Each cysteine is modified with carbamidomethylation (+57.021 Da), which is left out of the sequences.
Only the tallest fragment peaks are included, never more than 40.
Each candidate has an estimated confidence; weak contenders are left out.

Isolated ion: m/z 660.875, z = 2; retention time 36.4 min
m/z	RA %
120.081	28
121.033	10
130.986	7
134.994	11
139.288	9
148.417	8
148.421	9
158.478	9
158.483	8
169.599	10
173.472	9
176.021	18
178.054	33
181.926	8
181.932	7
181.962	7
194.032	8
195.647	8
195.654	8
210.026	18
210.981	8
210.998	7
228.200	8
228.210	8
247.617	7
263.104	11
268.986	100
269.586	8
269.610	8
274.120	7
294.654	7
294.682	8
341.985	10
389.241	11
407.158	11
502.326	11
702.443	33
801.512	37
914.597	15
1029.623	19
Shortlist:
1) GSFDLVSLLLEK 99%
Calculated mass: 1319.7337 Da | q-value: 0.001 | Stretches of unproven order: G1-F3, S7-L8, L10-K12
Explained peaks:
ion	m/z
imm(F)	120.081
b3-H2O	274.120
y3	389.241
b4	407.158
y4	502.326
y6	702.443
y7	801.512
y8	914.597
y9	1029.623

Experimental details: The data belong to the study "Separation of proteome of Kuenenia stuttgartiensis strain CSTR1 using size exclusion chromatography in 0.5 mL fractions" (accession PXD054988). The sample was prepared from Candidatus Kuenenia stuttgartensis. Sample details: run type: fraction series; strain: CSTR1; material: cell extract; extract: size exclusion fraction F17 (0.5 mL); fraction: F17. Proteins were proteolysed with trypsin. The peptide ions were fragmented by HCD; the mass spectrometer was Orbitrap Fusion.